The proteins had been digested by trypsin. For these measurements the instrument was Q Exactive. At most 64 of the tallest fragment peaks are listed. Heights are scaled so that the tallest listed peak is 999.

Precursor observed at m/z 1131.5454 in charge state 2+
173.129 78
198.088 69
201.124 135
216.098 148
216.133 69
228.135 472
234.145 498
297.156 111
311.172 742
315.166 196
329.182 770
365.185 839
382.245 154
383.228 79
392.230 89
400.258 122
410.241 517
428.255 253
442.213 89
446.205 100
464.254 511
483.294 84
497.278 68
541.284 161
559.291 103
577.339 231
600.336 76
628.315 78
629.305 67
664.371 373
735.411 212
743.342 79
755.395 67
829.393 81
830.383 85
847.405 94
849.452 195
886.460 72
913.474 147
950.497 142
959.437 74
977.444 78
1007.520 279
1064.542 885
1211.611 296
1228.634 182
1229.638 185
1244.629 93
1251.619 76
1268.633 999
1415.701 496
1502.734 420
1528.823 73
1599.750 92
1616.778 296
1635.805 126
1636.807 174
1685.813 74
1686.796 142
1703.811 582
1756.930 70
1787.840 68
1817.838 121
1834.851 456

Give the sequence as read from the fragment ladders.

Neutral precursor mass: 2261.076 Da, from m/z 1131.5454 at charge 2+.

y ions read from the C-terminal end; the starting point is water plus a proton (19.018):
y2 234.145: +215.127 = possibly K + S
y3 365.185: +131.040 = M
y4 464.254: +99.069 = V
y5 577.339: +113.085 = L/I
y6 664.371: +87.032 = S
y7 735.411: +71.040 = A
y8 849.452: +114.041 = N
y9 950.497: +101.045 = T
y10 1007.520: +57.023 = G
y11 1064.542: +57.022 = G
y12 1211.611: +147.069 = F
y13 1268.633: +57.022 = G
y14 1415.701: +147.068 = F
y15 1502.734: +87.033 = S
y16 1616.778: +114.044 = N
y17 1703.811: +87.033 = S
y18 1834.851: +131.040 = M
Going from the last y ion to the whole peptide (MH+): 427.23 = an unassigned stretch

b series, reading in from the N-terminus, initial value a proton (1.007):
b2 228.135: +227.128 = possibly A + R, or L/I + N, or Q + V
b3 329.182: +101.047 = T
b4 428.255: +99.073 = V
b5 559.291: +131.036 = M
b 847.405: +288.114 = possibly C(+57.02) + K

Partial sequence: [227.128]TVMSNSFGFGGTNASLVM[215.127]. Each L may be isoleucine.

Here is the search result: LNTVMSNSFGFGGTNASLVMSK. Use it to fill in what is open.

LN accounts for the 227.128 gap (calc. 227.127).
SK accounts for the 215.127 gap (calc. 215.127).
The whole peptide comes to 2261.082 Da, against 2261.076 measured.

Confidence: 99%
Fragment ions: [(1268.633, "y13"), (1064.542, "y11"), (365.185, "y3"), (329.182, "b3"), (311.172, "b3-H2O"), (1703.811, "y17"), (410.241, "b4-H2O"), (464.254, "y4"), (234.145, "y2"), (1415.701, "y14"), (228.135, "b2"), (1834.851, "y18"), (1502.734, "y15"), (664.371, "y6"), (1211.611, "y12"), (1616.778, "y16"), (1007.520, "y10"), (428.255, "b4"), (577.339, "y5"), (735.411, "y7"), (315.166, "NTV internal"), (849.452, "y8"), (541.284, "b5-H2O"), (216.098, "NT internal"), (950.497, "y9"), (1686.796, "y17-NH3"), (201.124, "TV internal"), (400.258, "a4"), (1817.838, "y18-NH3"), (297.156, "NTV-H2O internal"), (559.291, "b5"), (446.205, "NTVM internal"), (847.405, "b8"), (1599.750, "y16-NH3"), (830.383, "b8-H2O 13C"), (829.393, "b8-H2O"), (743.342, "b7-NH3"), (628.315, "b6-H2O"), (977.444, "b9-NH3"), (173.129, "TV-CO internal"), (216.133, "y2-H2O"), (198.088, "NT-H2O internal")]